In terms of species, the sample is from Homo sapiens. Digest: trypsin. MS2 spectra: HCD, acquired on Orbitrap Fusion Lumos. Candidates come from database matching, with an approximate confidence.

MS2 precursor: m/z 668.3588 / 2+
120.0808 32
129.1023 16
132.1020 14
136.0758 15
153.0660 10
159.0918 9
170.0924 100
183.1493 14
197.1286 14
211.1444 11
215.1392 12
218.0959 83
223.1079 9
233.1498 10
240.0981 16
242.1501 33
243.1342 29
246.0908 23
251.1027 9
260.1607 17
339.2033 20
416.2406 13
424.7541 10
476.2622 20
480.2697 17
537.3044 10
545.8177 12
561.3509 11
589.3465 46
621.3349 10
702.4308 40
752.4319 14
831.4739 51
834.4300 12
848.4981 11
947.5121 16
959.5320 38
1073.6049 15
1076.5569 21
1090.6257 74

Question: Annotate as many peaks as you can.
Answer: {"y1": 132.10, "a2": 218.10, "y2-H2O": 242.15, "y2-NH3": 243.13, "b2": 246.09, "y2": 260.16, "internal-PLQ": 339.20, "internal-PLQH": 476.26, "y9-NH3++": 537.30, "y9++": 545.82, "internal-PLQHL": 589.35, "internal-PLQHLL": 702.43, "y6": 752.43, "b7": 834.43, "b8": 947.51, "y9-NH3": 1073.60, "b9": 1076.56, "y9": 1090.63}

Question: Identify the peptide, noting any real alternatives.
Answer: NMPLQHLLEQI (confidence 0.99)

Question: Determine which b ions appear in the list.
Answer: b2, b7, b8 and b9.

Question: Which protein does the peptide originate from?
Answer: Desmoplakin (DSP, P15924), residues 408 to 418.

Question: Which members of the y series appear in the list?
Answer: y1, y2, y6 and y9.

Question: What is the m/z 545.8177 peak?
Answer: For m/z 545.8177, the assignment is y9++: the last 9 residues (PLQHLLEQI), charge 2+.